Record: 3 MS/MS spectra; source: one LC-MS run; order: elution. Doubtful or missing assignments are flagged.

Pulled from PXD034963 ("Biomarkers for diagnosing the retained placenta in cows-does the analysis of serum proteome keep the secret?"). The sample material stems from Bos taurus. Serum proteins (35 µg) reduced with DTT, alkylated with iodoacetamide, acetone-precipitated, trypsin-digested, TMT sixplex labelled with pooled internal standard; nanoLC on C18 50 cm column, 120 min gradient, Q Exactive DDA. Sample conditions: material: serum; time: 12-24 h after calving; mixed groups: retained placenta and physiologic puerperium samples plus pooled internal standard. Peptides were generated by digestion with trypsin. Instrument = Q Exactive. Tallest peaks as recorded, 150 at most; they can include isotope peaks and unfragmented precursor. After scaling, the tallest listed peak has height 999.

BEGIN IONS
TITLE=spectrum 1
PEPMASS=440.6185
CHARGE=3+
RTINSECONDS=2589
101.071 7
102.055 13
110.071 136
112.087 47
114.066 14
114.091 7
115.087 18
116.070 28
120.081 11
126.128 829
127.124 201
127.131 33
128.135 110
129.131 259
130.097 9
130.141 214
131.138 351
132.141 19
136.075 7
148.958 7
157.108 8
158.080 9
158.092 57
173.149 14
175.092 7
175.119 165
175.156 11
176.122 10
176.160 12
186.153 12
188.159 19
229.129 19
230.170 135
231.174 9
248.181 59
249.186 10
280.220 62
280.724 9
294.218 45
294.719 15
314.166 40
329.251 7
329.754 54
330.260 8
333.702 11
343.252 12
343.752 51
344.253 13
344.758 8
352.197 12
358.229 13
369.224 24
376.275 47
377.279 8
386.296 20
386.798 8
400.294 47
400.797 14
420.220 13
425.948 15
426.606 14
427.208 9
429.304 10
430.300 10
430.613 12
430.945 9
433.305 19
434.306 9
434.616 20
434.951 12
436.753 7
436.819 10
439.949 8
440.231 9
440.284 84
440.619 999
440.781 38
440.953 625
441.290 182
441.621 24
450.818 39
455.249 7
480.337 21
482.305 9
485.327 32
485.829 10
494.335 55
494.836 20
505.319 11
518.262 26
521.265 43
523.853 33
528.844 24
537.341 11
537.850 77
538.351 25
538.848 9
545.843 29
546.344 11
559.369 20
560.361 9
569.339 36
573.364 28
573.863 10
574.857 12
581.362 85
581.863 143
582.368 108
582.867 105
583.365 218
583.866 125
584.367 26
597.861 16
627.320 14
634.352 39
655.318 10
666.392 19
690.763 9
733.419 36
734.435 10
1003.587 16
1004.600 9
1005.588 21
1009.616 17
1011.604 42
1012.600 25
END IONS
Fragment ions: [(112.09, "imm. R-17"), (126.13, "reporter"), (127.12, "reporter"), (127.13, "reporter"), (128.14, "reporter"), (129.13, "reporter"), (130.14, "reporter"), (131.14, "reporter"), (132.14, "reporter isotope"), (157.11, "y(1)-18"), (158.09, "y(1)-17"), (175.12, "y(1)"), (176.12, "y(1) isotope"), (229.13, "y(2)-17"), (230.17, "cleaved tag"), (231.17, "cleaved tag isotope"), (294.22, "b(1)^2+"), (294.72, "b(1)^2+ isotope"), (343.75, "b(2)^2+"), (344.25, "b(2)^2+ isotope"), (400.29, "b(3)^2+"), (400.80, "b(3)^2+ isotope"), (420.22, "y(4)"), (434.62, "parent-18^3+"), (434.95, "parent-18^3+ isotope"), (440.62, "parent^3+"), (440.95, "parent^3+ isotope"), (441.29, "parent^3+ 2nd isotope"), (441.62, "parent^3+ 3rd isotope"), (450.82, "b(4)^2+"), (485.33, "b(5)-18^2+"), (485.83, "b(5)-18^2+ isotope"), (494.34, "b(5)^2+"), (494.84, "b(5)^2+ isotope"), (521.27, "y(5)"), (528.84, "b(6)-18^2+"), (537.85, "b(6)^2+"), (538.35, "b(6)^2+ isotope"), (538.85, "b(6)^2+ 2nd isotope"), (573.36, "b(7)^2+"), (573.86, "b(7)^2+ isotope"), (634.35, "y(6)"), (733.42, "y(7)")]
Ranked matches:
- (tmt)-K(tmt)VLTSSAR, probability 0.99
Chemical formula: C52[13C]8H108N14[15N]2O16 | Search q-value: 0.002 | Protein's organism: Bos taurus | Residues the ladder does not order: none

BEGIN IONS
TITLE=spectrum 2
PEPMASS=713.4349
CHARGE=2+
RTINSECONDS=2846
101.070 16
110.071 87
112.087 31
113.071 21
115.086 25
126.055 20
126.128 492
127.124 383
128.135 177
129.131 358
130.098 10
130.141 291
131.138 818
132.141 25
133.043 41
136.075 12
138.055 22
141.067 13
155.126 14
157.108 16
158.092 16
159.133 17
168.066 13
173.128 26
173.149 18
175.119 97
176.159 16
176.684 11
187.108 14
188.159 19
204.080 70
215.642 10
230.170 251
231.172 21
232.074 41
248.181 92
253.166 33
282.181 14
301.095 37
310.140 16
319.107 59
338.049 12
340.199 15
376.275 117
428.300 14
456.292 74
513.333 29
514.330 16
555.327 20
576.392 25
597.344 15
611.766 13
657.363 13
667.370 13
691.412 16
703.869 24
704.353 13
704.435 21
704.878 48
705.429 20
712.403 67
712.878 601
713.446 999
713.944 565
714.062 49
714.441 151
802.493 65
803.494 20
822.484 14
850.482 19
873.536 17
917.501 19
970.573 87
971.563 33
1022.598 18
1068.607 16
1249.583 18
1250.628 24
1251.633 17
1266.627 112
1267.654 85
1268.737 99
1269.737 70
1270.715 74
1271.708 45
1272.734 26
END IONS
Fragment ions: [(112.09, "imm. R-17"), (126.13, "reporter"), (127.12, "reporter"), (128.14, "reporter"), (129.13, "reporter"), (130.14, "reporter"), (131.14, "reporter"), (132.14, "reporter isotope"), (187.11, "b(2)"), (230.17, "cleaved tag"), (231.17, "cleaved tag isotope"), (282.18, "b(3)-18"), (376.28, "y(1)"), (428.30, "a(4)"), (456.29, "b(4)"), (555.33, "y(8)-17^2+"), (576.39, "y(3)"), (704.44, "parent-18^2+"), (705.43, "y(4)"), (802.49, "y(5)"), (803.49, "y(5) isotope"), (822.48, "a(8)"), (850.48, "b(8)"), (873.54, "y(6)"), (970.57, "y(7)")]
Ranked matches:
- VSIRPAPETVK(tmt), probability 0.99
Chemical formula: C61[13C]4H113N16[15N]O18 | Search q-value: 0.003 | Protein's organism: Bos taurus | Residues the ladder does not order: V1-S2, I3-R4, T9-V10

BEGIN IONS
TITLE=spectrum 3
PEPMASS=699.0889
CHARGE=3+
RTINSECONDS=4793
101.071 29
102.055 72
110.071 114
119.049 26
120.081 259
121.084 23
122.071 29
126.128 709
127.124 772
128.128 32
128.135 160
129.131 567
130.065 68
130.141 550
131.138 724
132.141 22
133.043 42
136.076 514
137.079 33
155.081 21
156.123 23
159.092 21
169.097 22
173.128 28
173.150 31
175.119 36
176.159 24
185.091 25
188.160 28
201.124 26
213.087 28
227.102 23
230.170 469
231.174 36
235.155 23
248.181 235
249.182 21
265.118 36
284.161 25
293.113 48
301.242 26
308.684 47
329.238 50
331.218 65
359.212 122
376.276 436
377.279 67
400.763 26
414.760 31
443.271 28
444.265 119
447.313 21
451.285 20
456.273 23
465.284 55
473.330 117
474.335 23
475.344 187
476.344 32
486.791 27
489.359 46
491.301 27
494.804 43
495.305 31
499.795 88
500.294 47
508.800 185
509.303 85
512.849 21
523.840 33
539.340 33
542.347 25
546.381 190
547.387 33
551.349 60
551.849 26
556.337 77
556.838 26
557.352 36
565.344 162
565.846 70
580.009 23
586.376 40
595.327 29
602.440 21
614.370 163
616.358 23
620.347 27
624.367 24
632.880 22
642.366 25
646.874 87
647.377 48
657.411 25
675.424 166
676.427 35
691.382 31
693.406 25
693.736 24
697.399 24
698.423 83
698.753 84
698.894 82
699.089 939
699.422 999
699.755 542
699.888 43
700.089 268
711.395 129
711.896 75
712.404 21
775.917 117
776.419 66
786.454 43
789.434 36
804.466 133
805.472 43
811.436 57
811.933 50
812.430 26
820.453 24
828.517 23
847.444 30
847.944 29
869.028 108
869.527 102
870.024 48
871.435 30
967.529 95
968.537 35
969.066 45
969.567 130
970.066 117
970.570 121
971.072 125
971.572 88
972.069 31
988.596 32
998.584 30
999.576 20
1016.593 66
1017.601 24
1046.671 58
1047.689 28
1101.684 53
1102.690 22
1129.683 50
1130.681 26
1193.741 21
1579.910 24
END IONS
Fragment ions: [(102.06, "imm. E"), (120.08, "imm. F"), (121.08, "imm. F isotope"), (126.13, "reporter"), (127.12, "reporter"), (128.13, "reporter"), (128.14, "reporter"), (129.13, "reporter"), (130.14, "reporter"), (131.14, "reporter"), (132.14, "reporter isotope"), (133.04, "imm. C(cam)"), (159.09, "imm. W"), (230.17, "cleaved tag"), (231.17, "cleaved tag isotope"), (376.28, "y(1)"), (377.28, "y(1) isotope"), (489.36, "y(2)"), (512.85, "b(4)-18^2+"), (546.38, "y(3)"), (547.39, "y(3) isotope"), (657.41, "y(4)-18"), (675.42, "y(4)"), (676.43, "y(4) isotope"), (693.41, "parent-17^3+"), (693.74, "parent-17^3+ isotope"), (699.09, "parent^3+"), (699.42, "parent^3+ isotope"), (699.76, "parent^3+ 2nd isotope"), (700.09, "parent^3+ 3rd isotope"), (804.47, "y(5)-18"), (805.47, "y(5)-18 isotope")]
Ranked matches:
- (tmt)-RWK(tmt)LC(cam)AFEGIK(tmt), probability 0.30
- other, probability 0.70